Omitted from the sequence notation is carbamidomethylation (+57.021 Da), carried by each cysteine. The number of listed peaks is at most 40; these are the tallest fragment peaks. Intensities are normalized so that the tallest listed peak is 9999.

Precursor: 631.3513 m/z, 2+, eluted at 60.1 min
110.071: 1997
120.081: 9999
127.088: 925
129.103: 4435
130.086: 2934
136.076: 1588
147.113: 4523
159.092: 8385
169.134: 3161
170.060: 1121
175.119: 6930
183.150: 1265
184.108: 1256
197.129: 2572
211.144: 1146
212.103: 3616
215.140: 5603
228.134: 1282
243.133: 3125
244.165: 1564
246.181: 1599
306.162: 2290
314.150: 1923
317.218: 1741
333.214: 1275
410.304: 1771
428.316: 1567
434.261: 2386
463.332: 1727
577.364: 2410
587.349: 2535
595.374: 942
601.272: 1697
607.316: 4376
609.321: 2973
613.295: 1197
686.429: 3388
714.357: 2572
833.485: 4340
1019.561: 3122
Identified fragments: 120.081 imm. F, 129.103 y1-H2O+, 130.086 y1-NH3+, 147.113 y1+, 159.092 imm. W, 215.140 a2+, 228.134 internal GVA, 243.133 b2+, 246.181 y2+, 317.218 y3+, 587.349 y6+, 833.485 y8+, 1019.561 y9+
Peptide: IEWFVNGVAVK
Confidence: 99%
Other contenders: none
Mods: none
Molecular formula: C61H92N14O15
Error: +1.1 ppm
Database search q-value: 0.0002
Protein match: Titin (LOC551259, A0A7M7ML53)
Measured neutral mass: 1260.688 Da
Stretches of unproven order: I1-E2, F4-V5, N6-V8

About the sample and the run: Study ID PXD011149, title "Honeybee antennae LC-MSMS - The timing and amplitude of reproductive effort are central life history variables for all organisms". Sample origin: Apis mellifera. Protease for the digest: trypsin. The spectra were recorded on Q Exactive.